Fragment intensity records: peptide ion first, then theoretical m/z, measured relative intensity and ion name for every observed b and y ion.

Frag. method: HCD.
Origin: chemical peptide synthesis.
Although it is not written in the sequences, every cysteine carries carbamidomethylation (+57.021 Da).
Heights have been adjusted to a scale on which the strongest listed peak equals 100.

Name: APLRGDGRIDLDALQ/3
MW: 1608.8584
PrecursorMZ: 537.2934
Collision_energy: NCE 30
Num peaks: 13
147.076 60 y1
260.160 6 y2
412.230 1 b8 2+
438.282 1 b4
468.772 1 b9 2+
526.286 9 b10 2+
582.828 2 b11 2+
610.331 5 b6
640.341 58 b12 2+
667.352 3 b7
675.860 100 b13 2+
732.402 98 b14 2+
769.918 1 y14 2+

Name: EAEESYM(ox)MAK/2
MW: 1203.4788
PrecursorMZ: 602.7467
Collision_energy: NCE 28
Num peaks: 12
147.113 32 y1
201.087 25 b2
218.150 25 y2
330.130 5 b3
349.190 32 y3
373.664 10 y6 2+
496.226 36 y4
659.289 37 y5
746.321 100 y6
875.364 62 y7
1004.406 37 y8
1075.443 4 y9

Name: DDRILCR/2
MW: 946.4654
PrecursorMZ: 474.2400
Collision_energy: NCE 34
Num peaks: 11
175.119 21 y1
231.061 5 b2
335.150 7 y2
359.213 48 y5 2+
387.162 6 b3
416.727 100 y6 2+
448.234 15 y3
500.246 4 b4
561.318 13 y4
613.330 8 b5
773.361 3 b6

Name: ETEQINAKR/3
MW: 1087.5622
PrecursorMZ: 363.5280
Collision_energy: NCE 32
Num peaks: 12
175.119 67 y1
187.629 4 y3 2+
231.098 4 b2
244.651 21 y4 2+
301.193 15 y5 2+
303.214 27 y2
365.222 3 y6 2+
374.251 54 y3
429.743 5 y7 2+
488.294 100 y4
601.378 48 y5
729.437 8 y6

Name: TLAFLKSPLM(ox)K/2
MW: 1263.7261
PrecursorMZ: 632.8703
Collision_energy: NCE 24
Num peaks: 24
147.113 13 y1
215.139 51 b2
286.176 45 b3
294.148 15 y2
407.232 1 y3
416.752 2 y7 2+
429.758 1 b8 2+
433.245 24 b4
490.286 32 y8 2+
504.285 20 y4
525.804 100 y9 2+
546.329 20 b5
559.818 5 b10 2+
582.346 12 y10 2+
591.317 51 y5
674.424 6 b6
719.412 49 y6
761.456 14 b7
832.496 35 y7
858.508 1 b8
971.592 9 b9
979.565 27 y8
1050.602 41 y9
1118.628 9 b10

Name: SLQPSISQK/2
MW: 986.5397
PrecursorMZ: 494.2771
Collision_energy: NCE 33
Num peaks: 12
147.113 17 y1
201.123 31 b2
275.171 5 y2
329.182 6 b3
330.190 3 y6 2+
362.203 28 y3
426.235 1 b4
475.287 7 y4
513.267 5 b5
562.320 14 y5
659.372 100 y6
787.431 5 y7

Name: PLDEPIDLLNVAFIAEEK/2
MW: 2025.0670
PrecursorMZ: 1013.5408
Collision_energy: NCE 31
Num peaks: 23
147.113 19 y1
211.144 82 b2
276.155 31 y2
326.171 69 b3
405.198 15 y3
455.214 100 b4
476.235 61 y4
589.319 41 y5
736.388 45 y6
780.377 28 b7
807.425 53 y7
893.461 29 b8
906.493 13 y8
1006.546 11 b9
1020.536 53 y9
1120.589 15 b10
1133.620 39 y10
1219.657 11 b11
1246.704 21 y11
1290.694 11 b12
1361.731 19 y12
1437.762 13 b13
1815.938 13 y16

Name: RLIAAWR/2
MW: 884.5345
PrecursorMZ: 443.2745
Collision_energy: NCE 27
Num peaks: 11
175.119 94 y1
270.192 3 b2
361.198 4 y2
383.277 7 b3
432.235 4 y3
454.314 24 b4
503.272 24 y4
525.351 100 b5
616.357 45 y5
711.430 83 b6
729.441 89 y6

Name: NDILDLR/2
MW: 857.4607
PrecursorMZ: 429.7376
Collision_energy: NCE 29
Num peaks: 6
175.119 16 y1
288.203 100 y2
403.230 11 y3
456.245 4 b4
571.272 38 b5
684.356 1 b6